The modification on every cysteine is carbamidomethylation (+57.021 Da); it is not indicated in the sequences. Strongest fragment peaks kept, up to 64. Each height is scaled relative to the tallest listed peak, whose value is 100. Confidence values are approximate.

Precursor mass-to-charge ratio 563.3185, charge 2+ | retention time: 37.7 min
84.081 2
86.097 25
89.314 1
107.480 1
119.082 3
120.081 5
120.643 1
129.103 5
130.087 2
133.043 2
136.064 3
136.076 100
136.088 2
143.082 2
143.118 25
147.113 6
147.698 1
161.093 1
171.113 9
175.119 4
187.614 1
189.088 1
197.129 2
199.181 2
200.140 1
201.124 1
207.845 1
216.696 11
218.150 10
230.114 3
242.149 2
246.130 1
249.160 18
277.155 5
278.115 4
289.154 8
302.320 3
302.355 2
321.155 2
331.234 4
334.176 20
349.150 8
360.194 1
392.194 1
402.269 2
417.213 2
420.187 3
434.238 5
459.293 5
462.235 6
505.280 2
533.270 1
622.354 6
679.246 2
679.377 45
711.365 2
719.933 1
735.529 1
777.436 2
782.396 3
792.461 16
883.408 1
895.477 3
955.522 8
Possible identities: {"GLYLGYGAIAK": "very strong, 99%"}
Mods: none
Formula: C54H84N12O14
Calculated monoisotopic mass: 1124.6230 Da
Mass error: -0.5 ppm
Protein match: Alcohol dehydrogenase (NADP(+)) 3 lateral transfer candidate (QR46_0142, A0A132P0J1)
Position in protein: 23-33
Species: Giardia duodenalis
Measured neutral mass: 1124.622 Da
Order not shown by the fragments: G1-L2
Fragment annotation:
84.081 2 Imm-K-NH3
86.097 25 Imm-L/I
89.314 1 ?
107.480 1 ?
119.082 3 ?
120.081 5 ?
120.643 1 ?
129.103 5 y1-H2O
130.087 2 y1-NH3
133.043 2 ?
136.064 3 ?
136.076 100 Imm-Y
136.088 2 ?
143.082 2 ?
143.118 25 a2
147.113 6 y1
147.698 1 ?
161.093 1 ?
171.113 9 b2
175.119 4 ?
187.614 1 ?
189.088 1 ?
197.129 2 ?
199.181 2 ?
200.140 1 y2-H2O
201.124 1 y2-NH3
207.845 1 ?
216.696 11 ?
218.150 10 y2
230.114 3 ?
242.149 2 internal-GAI
246.130 1 ?
249.160 18 internal-LY-CO
277.155 5 internal-LY
278.115 4 internal-GYG
289.154 8 ?
302.320 3 ?
302.355 2 ?
321.155 2 ?
331.234 4 y3
334.176 20 b3
349.150 8 internal-GYGA
360.194 1 ?
392.194 1 ?
402.269 2 y4
417.213 2 ?
420.187 3 ?
434.238 5 ?
459.293 5 y5
462.235 6 ?
505.280 2 ?
533.270 1 ?
622.354 6 y6
679.246 2 ?
679.377 45 y7
711.365 2 ?
719.933 1 ?
735.529 1 ?
777.436 2 ?
782.396 3 ?
792.461 16 y8
883.408 1 ?
895.477 3 ?
955.522 8 y9

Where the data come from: Taxon: Giardia duodenalis assemblage B. Sample details: strain: WBC6; material: trophozoites; genotype: wild type (untransfected); medium: modified TYI-S-33. The digest was prepared with trypsin. Instrument used: Q Exactive HF. Fragmentation used: HCD.